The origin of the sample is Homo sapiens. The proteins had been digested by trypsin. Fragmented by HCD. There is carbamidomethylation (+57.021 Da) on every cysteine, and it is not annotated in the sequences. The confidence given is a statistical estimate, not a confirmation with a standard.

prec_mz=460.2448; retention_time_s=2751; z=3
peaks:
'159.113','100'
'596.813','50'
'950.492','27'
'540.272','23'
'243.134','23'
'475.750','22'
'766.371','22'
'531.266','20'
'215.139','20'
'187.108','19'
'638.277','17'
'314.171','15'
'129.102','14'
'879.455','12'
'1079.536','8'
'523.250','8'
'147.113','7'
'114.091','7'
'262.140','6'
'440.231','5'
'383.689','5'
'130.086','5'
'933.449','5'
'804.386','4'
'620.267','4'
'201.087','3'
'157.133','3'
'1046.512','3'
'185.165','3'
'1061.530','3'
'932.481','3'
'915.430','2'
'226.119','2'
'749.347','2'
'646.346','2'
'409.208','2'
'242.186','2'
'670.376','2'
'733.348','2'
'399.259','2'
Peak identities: a2 = 159.113 | y10++ = 596.813 | y8 = 950.492 | y9++ = 540.272 | int(IE) = 243.134 | y8++ = 475.750 | y6 = 766.371 | y9-H2O++ = 531.266 | int(IE-CO) = 215.139 | b2 = 187.108 | y5 = 638.277 | int(IEA) = 314.171 | y1-H2O = 129.102 | y7 = 879.455 | y9 = 1079.536 | y4 = 523.250 | y1 = 147.113 | y2 = 262.140 | y7++ = 440.231 | y6++ = 383.689 | y1-NH3 = 130.086 | y5-H2O = 620.267 | int(EA) = 201.087 | y9-H2O = 1061.530 | y8-H2O = 932.481 | y6-NH3 = 749.347 | y11++ = 646.346 | y3 = 409.208 | int(LK) = 242.186
Candidate peptides:
1. SVIEALKDNFN(deam)K (0.99)
Mods: deamidation on N11
Elemental formula: C61H99N15O21
Monoisotopic mass: 1377.7140 Da
Precursor mass error: -1.0 ppm
Cleavages seen: 11 of 11
Source protein: Ribosome-recycling factor, mitochondrial (MRRF, Q96E11)